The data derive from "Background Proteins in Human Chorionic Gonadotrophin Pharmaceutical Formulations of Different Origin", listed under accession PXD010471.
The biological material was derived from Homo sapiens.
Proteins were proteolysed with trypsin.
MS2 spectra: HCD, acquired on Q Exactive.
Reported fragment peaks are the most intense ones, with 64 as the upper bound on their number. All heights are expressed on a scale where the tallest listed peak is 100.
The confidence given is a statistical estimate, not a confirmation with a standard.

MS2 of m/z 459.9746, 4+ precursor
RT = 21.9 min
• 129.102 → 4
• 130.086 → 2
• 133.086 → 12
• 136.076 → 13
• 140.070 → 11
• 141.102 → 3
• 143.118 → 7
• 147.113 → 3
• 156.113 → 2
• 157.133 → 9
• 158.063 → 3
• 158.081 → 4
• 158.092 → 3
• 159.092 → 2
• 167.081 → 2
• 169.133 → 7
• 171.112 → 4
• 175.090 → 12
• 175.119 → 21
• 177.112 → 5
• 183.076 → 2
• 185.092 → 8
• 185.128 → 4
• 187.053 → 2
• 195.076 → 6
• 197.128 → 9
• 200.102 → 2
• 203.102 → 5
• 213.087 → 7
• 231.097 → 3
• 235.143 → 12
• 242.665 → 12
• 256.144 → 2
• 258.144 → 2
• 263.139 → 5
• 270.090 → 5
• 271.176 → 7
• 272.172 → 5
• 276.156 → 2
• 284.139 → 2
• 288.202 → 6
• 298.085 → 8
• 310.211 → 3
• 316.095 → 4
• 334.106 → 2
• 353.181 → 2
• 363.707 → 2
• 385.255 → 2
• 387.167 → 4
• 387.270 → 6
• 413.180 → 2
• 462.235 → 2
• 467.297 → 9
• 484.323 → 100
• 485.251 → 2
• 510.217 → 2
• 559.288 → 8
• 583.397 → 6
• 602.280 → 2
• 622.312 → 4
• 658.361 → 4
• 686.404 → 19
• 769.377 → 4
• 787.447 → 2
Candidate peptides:
1) ALAQPATDYHFHFYR - 0.65
Neutral mass: 1835.869 Da
Identified fragments:
ion	m/z
y1	175.119
imm. Y	136.076
a2	157.133
b2	185.128
y5	769.377
y4	622.312
y1-NH3	158.092
y3	485.251